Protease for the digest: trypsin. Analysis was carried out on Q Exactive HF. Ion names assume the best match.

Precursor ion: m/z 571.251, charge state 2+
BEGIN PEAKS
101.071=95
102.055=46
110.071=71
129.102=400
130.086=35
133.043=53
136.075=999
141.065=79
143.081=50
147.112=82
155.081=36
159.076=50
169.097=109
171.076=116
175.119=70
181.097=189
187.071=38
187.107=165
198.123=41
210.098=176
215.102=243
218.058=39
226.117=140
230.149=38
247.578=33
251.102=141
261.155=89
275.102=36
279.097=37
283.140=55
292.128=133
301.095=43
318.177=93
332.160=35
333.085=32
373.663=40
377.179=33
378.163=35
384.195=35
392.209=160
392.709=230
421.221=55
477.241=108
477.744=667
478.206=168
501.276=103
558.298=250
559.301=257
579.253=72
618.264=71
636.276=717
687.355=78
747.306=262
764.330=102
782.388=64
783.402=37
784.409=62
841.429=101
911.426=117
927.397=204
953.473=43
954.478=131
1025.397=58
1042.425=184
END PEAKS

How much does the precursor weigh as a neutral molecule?
1140.487 Da, the result of (m/z minus 1.00728) times 2.

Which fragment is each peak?
imm Q 101.071; y1-H2O+ 129.102; y1-NH3+ 130.086; imm C(cam) 133.043; imm Y 136.075; internal GT-H2O 141.065; y1+ 147.112; internal GT 159.076; a2+ 187.107; b2+ 215.102; internal C[Carbamidomethyl]G 218.058; internal DY-CO 251.102; y2+ 261.155; internal DY 279.097; internal YQ 292.128; y3+ 318.177; y7-H2O++ 373.663; b3+ 378.163; y4+ 478.206; y5+ 579.253; y6-H2O+ 618.264; y6+ 636.276; y7-NH3+ 747.306; y7+ 764.330; y8+ 927.397; y9-NH3+ 1025.397; y9+ 1042.425

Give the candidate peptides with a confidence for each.
VDYQGTC[Carbamidomethyl]GNK (almost certain)

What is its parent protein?
Integrin beta (LOC116295643, A0A6P8I3A9, Actinia tenebrosa), residues 376 to 385.

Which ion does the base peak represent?
Ion imm Y is the peak at m/z 136.075: the immonium ion of tyrosine.